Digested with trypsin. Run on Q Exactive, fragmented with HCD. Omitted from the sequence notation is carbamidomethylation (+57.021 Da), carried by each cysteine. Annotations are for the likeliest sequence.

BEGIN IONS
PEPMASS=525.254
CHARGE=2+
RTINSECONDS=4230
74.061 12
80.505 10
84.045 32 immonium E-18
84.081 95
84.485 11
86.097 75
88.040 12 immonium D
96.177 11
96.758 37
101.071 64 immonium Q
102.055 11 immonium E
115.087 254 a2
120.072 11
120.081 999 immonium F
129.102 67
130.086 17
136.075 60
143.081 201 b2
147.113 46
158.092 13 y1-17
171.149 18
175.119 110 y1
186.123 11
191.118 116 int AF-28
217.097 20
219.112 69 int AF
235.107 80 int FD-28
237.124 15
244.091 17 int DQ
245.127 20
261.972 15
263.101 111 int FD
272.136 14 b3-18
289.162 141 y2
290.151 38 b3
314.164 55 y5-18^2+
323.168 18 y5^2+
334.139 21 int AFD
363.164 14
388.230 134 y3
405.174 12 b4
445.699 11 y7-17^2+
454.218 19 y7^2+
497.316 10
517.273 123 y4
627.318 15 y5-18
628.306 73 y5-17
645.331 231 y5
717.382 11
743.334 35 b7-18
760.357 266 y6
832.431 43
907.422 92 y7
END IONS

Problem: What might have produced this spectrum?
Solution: AAFDQEVNR (0.99)

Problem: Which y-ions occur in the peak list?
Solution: y1, y2, y3, y4, y5, y6 and y7.